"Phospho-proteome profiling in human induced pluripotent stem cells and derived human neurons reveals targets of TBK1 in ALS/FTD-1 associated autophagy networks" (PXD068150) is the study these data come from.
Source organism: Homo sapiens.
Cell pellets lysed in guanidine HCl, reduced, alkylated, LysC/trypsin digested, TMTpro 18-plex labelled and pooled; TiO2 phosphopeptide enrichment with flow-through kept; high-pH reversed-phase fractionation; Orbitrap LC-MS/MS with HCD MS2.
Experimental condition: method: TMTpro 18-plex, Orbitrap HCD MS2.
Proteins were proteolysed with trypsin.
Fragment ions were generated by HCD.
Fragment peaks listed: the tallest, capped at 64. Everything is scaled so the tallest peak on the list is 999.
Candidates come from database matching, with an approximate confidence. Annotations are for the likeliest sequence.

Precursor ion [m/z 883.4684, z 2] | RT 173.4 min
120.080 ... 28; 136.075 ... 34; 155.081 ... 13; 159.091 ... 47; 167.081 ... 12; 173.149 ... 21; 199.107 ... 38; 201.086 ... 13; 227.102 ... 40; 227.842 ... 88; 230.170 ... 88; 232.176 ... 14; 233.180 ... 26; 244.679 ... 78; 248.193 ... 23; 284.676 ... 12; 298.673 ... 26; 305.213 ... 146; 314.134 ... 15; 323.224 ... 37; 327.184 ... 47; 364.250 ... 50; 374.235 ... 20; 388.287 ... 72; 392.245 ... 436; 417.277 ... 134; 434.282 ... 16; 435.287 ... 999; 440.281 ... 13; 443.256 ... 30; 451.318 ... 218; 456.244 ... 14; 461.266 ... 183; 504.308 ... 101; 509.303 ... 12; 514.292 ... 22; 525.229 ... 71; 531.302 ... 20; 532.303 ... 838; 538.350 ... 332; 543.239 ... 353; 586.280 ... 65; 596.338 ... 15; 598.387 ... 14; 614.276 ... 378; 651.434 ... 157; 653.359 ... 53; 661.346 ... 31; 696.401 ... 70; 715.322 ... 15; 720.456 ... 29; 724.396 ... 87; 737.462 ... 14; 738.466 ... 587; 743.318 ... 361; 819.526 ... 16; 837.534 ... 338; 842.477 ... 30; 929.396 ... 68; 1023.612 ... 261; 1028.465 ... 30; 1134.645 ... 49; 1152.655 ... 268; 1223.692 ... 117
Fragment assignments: y(1) = 451.318; y(2) = 538.350; y(3) = 651.434; y(4) = 738.466; y(5) = 837.534; y(6) = 1023.612; y(7) = 1152.655; y(8) = 1223.692; b(1) = 392.245; b(2) = 543.239; b(3) = 614.276; b(4) = 743.318; b(5) = 929.396; b(6) = 1028.465; y(4)-H2O = 720.456; y(5)-H2O = 819.526; y(7)-H2O = 1134.645; b(2)-H2O = 525.229; a(1) = 364.250; a(3) = 586.280; a(4) = 715.322; AE internal = 201.086; imm. W = 159.091; tag ion = 305.213
ID: [TMTpro]-SC[Trioxidation]AEWVSLSK[TMTpro]
Probability: 0.90
Runners-up: -
Mods: a TMTpro tag on the N-terminus, trioxidation on C2 and a TMTpro tag on K10 | Formula: C64[13C]14H126N14[15N]4O25S | Theoretical neutral mass: 1764.9213 Da | Share of listed intensity explained: 56% | Protein match: ATP synthase peripheral stalk subunit d, mitochondrial (ATP5PD, O75947) | Position in protein: 100-109 | Neutral mass: 1764.922 Da